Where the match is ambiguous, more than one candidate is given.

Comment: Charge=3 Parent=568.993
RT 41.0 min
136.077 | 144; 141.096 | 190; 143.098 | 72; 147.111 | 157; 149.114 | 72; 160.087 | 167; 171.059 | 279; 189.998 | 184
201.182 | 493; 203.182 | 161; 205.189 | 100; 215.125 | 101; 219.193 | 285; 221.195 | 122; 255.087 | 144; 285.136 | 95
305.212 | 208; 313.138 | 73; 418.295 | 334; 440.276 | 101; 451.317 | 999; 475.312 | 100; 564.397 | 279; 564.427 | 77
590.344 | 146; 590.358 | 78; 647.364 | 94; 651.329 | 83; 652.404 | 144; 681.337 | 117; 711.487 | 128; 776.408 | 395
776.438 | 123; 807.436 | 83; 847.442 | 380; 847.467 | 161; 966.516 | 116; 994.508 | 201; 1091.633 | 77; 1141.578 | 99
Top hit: (itraq8)-LGDGEAFFLK(itraq8)
Confidence: high
Mods: an iTRAQ 8-plex tag on the N-terminus and an iTRAQ 8-plex tag on K10
Chemical formula: C66[13C]14H125N17[15N]2O21
Source protein: Rho GTPase-activating protein 10 (Arhgap10, Q6Y5D8)
Location: 313-322
Organism: Mus musculus
Neutral mass: 1703.957 Da
Peak labels: 305.212 (tag ion); 418.295 (b1); 451.317 (y1); 475.312 (b2); 564.397 (y2); 590.344 (b3); 647.364 (b4); 776.408 (b5); 847.442 (b6); 966.516 (a7); 994.508 (b7); 1141.578 (b8)

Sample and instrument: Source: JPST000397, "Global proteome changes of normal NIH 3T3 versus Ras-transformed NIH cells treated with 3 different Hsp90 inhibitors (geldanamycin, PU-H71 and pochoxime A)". Organism(s): Mus musculus. Recorded for this sample: material: cultured fibroblast cells; time: 24 h treatment; medium: DMEM with 10% fetal bovine serum; mixed in run: normal NIH-3T3 and Ras-transformed NIH-3T3 cells treated with vehicle (DMSO), geldanamycin, PU-H71 or pochoxime A. Proteolysis was carried out with trypsin. Instrument: TripleTOF 5600.